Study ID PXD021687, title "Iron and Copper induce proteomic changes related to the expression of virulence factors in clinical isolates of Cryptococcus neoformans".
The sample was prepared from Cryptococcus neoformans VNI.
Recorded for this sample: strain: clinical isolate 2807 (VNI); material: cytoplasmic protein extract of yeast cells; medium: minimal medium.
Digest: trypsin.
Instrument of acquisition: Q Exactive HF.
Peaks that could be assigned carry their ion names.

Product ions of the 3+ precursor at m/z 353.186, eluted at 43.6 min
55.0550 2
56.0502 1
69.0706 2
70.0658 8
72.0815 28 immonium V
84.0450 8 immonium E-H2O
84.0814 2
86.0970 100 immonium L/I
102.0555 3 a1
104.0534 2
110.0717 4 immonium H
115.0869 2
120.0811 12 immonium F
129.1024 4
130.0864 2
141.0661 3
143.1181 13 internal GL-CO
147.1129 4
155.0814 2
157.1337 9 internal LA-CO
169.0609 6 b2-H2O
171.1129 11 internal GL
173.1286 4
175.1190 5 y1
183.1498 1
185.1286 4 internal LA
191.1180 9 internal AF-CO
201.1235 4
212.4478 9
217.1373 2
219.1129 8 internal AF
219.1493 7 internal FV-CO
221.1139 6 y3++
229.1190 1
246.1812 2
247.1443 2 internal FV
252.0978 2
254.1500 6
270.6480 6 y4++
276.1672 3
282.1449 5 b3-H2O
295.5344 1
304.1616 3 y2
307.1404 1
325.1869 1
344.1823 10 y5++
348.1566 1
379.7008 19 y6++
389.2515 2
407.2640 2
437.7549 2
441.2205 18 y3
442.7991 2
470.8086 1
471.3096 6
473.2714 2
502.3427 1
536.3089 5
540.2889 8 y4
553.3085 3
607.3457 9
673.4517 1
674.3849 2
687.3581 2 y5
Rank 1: EGLAFVHER, high
Modified residues: none
Formula: C47H72N14O14
Share of listed intensity explained: 74%
Bond coverage: 6 of 8
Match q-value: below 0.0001
Organism: Cryptococcus neoformans
Neutral mass: 1056.536 Da
Order not shown by the fragments: E1-L3